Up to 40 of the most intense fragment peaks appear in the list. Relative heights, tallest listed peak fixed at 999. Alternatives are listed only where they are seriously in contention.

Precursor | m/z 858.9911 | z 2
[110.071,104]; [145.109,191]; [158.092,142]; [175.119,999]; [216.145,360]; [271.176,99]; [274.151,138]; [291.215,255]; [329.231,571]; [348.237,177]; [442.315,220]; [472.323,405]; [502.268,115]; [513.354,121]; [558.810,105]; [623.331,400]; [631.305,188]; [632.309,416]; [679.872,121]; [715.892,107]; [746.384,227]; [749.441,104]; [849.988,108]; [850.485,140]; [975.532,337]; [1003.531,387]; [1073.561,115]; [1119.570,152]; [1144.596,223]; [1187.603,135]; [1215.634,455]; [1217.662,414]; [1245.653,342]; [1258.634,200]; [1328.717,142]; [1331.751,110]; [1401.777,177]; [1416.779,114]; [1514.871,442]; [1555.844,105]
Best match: (itraq4)-ALIAGGGAPEIELALR with a sodium ion in place of a proton (+21.982 Da); the site is not settled
Est. probability: 40%
Could also be: none
Ion assignments: 175.119 y_1 +R; 472.323 y_4 +LAL; 216.145 b_1 +(itraq4)-A; 329.231 b_2 +L; 442.315 b_3 +I; 513.354 b_4 +A; 1003.531 b_10; 1245.653 b_12 +IE; 158.092 y_1-NH3; 271.176 y_2-NH3; 1073.561 y_10-NH3; 1187.603 y_12-NH3; 1258.634 y_13-NH3; 975.532 a_10; 1217.662 a_12; 849.988 precursor-H2O(2+); 850.485 precursor-NH3(2+); 145.109 tag ion

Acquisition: Sample source (organism): Mus musculus. Sample details: material: sperm; itraq mix: Cmtm4 knockout and wild type. The proteins were cleaved with trypsin. Analysis was carried out on Q Exactive.